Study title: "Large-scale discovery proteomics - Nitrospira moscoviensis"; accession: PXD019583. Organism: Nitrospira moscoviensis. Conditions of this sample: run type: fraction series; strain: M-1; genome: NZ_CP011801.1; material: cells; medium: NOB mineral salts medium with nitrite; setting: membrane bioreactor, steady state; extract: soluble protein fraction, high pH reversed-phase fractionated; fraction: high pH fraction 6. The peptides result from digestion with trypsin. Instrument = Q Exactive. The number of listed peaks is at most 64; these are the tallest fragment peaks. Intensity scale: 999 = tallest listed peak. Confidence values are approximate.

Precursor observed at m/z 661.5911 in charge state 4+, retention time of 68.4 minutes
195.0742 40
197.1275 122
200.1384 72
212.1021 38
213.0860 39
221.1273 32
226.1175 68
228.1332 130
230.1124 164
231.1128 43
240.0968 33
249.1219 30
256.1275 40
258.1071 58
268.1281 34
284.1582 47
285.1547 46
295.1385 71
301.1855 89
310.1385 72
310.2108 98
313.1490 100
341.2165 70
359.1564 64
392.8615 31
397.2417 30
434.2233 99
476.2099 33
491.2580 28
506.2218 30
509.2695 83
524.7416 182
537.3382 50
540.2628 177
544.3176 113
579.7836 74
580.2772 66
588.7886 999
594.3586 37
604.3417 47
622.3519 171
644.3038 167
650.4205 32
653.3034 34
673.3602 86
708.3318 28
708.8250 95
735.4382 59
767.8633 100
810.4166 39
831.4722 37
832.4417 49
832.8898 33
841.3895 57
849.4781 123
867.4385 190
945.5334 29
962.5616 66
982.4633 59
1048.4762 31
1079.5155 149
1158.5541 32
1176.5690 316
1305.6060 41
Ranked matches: {"GPASPVIINLFTQEPPDGHESRPGK": "high"}
Theoretical neutral mass: 2642.3453 Da
Precursor error: -3.8 ppm
Cleavages seen: 17 of 24
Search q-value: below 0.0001
Neutral mass: 2642.335 Da
Residues the ladder does not order: G1-A3, P5-V6, T12-Q13, S21-R22, P23-K25
Peak labels: int PV 197.1275, int IN-28 200.1384, int TQ-18 212.1021, int PD 213.0860, int FT-28 221.1273, b3 226.1175, int IN 228.1332, int TQ 230.1124, int FT-18 231.1128, int QE-18 240.0968, int FT 249.1219, int PAS 256.1275, int QE 258.1071, y3-17 284.1582, a4 285.1547, b4-18 295.1385, y3 301.1855, int PPD 310.1385, int PVI 310.2108, b4 313.1490, int IIN 341.2165, int TQE 359.1564, y11(3+) 392.8615, int SPVI 397.2417, y8(2+) 434.2233, b6-18 491.2580, int FTQE 506.2218, b6 509.2695, int PVIIN 537.3382, y10(2+) 540.2628, y5 544.3176, y11-18(2+) 579.7836, y11-17(2+) 580.2772, y11(2+) 588.7886, a7 594.3586, b7-18 604.3417, b7 622.3519, y12-18(2+) 644.3038, int PVIINL 650.4205, y12(2+) 653.3034, y6 673.3602, y13-18(2+) 708.3318, y13-17(2+) 708.8250, b8 735.4382, y14(2+) 767.8633, y7 810.4166, b9-18 831.4722, y15-17(2+) 832.8898, y15(2+) 841.3895, b9 849.4781, y8 867.4385, b10-17 945.5334, b10 962.5616, y9 982.4633, y10 1079.5155, y11-18 1158.5541, y11 1176.5690, y12 1305.6060